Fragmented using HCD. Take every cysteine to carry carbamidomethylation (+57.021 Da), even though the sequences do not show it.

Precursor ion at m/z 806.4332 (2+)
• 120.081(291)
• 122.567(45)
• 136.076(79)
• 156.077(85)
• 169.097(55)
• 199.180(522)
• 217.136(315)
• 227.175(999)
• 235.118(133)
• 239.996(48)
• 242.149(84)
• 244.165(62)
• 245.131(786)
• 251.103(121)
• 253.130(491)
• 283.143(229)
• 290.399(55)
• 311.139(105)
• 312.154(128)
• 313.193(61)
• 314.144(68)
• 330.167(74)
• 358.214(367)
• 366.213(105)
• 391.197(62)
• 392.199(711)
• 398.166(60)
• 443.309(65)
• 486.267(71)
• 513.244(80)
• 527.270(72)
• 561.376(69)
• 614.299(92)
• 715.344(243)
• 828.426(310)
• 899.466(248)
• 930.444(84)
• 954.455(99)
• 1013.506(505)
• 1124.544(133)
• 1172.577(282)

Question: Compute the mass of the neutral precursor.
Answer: Taking the proton mass 1.00728 off the m/z and then multiplying by 2 gives 1610.852 Da.

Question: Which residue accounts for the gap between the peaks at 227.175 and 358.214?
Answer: Difference 131.039, in line with methionine (M) (residue mass 131.040).

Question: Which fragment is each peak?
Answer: b_2 227.18; internal-LM 245.13; a_2 199.18; y_9 1013.51; y_2 253.13; b_3 358.21; internal-LM-CO 217.14; y_7 828.43; y_8 899.47; y_6 715.34; y_2-H2O 235.12; y_10-NH3 1124.54; y_3 366.21; y_5 614.30; y_1 156.08; internal-LQ 242.15; y_4 513.24; internal-QNA 314.14

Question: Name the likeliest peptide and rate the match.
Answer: LLMLQNALTTM[+15.9949]LPH, probability 0.99